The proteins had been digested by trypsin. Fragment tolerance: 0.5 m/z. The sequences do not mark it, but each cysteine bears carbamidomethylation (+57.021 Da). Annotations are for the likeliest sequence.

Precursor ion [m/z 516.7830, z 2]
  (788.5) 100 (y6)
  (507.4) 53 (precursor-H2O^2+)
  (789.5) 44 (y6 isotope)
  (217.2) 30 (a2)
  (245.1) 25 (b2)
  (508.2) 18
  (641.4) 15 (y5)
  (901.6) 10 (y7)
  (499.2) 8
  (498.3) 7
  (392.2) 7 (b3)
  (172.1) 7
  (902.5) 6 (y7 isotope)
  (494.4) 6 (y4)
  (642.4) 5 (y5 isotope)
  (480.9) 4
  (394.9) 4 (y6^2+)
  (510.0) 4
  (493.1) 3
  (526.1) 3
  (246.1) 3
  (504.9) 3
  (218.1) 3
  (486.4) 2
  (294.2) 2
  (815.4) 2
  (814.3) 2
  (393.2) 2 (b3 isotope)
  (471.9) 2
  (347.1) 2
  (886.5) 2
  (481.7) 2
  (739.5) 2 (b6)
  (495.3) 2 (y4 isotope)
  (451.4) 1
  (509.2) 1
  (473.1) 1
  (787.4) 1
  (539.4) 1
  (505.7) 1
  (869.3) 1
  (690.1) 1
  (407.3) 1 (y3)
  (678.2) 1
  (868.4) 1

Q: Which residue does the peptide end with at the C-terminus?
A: K, lysine.

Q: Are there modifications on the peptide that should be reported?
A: No, none.

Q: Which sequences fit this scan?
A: MLFFSLFK - 99%

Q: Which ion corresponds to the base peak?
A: Ion: y6. m/z: 788.5. Corresponds to the last 6 residues (FFSLFK), charge 1+.